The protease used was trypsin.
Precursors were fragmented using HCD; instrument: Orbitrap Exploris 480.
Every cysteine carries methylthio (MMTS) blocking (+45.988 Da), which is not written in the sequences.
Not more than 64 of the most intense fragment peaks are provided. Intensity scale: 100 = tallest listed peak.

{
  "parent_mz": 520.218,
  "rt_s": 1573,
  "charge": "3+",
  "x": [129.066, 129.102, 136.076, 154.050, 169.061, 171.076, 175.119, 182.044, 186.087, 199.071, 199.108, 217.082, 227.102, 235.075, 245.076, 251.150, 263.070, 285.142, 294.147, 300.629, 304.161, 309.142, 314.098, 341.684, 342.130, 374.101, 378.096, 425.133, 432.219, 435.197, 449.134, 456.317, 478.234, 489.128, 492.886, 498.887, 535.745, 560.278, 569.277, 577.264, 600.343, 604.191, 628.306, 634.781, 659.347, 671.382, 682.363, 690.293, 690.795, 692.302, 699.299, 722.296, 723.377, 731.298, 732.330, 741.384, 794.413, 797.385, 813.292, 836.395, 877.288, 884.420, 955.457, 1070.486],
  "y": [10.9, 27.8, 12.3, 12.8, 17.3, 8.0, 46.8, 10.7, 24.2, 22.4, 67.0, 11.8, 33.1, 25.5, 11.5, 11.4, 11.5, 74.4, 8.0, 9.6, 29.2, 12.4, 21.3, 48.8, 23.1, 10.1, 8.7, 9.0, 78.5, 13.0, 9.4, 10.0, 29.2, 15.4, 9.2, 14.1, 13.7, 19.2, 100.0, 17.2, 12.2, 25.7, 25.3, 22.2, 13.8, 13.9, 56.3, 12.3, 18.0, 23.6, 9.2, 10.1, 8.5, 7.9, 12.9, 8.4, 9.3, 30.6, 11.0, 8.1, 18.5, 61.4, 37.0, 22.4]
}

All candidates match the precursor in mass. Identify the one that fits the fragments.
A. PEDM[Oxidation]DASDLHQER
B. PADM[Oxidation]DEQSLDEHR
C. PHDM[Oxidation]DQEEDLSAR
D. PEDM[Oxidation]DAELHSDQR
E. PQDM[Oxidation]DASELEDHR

Answer: A (PEDM[Oxidation]DASDLHQER).

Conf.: secure
Peak annotations:
175.119  y1
199.108  a2
217.082  int(ED-CO)
227.102  b2
235.075  int(DM[Oxidation]-CO)
245.076  int(ED)
251.150  int(LH)
263.070  int(DM[Oxidation])
285.142  y4^2
304.161  y2
341.684  y5^2
342.130  b3
378.096  int(DM[Oxidation]D)
432.219  y3
449.134  int(DM[Oxidation]DA)
478.234  y8^2
498.887  p-CH4SO^3
535.745  y9^2
569.277  y4
604.191  b5
682.363  y5
699.299  y12-CH4SO^2
722.296  y12-H2O^2
731.298  y12^2
797.385  y6
813.292  b8-CH4SO
877.288  b8
884.420  y7
955.457  y8
1070.486  y9